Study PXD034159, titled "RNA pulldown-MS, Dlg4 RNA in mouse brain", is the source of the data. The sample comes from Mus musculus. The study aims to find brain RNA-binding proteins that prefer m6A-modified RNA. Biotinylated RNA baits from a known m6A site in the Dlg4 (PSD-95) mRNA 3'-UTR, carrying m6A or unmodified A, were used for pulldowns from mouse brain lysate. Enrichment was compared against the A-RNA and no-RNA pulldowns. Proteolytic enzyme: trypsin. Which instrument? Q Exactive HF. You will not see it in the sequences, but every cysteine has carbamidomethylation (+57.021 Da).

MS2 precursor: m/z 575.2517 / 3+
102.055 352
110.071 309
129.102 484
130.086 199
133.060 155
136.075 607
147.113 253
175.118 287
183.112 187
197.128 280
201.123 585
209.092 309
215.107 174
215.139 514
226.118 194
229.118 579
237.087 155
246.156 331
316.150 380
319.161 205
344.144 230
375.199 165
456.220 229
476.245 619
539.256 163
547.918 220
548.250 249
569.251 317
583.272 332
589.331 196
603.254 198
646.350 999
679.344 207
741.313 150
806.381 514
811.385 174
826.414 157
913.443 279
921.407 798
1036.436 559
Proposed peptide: ELDKDLDEYM[+15.9949]HGDK [fairly confident, 90%]
Mods: oxidation on M10; Molecular formula: C72H110N18O29S; Mass error: -4.3 ppm; Matched intensity: 35%; Backbone bonds with an ion: 5 of 13; Protein: Phosphorylated adapter RNA export protein (Phax, Q9JJT9); Neutral mass: 1722.733 Da; Stretches of unproven order: E1-L2, D3-Y9, G12-D13
Peaks accounted for: [(102.055, "a1"), (110.071, "Imm-H"), (129.102, "y1-H2O"), (130.086, "y1-NH3"), (136.075, "Imm-Y"), (147.113, "y1"), (215.139, "a2"), (319.161, "y3"), (344.144, "DLD internal"), (456.220, "y4"), (539.256, "y5-CH4SO"), (569.251, "p-H2O+++"), (583.272, "b5-H2O"), (603.254, "y5"), (741.313, "y12++"), (811.385, "b7-H2O")]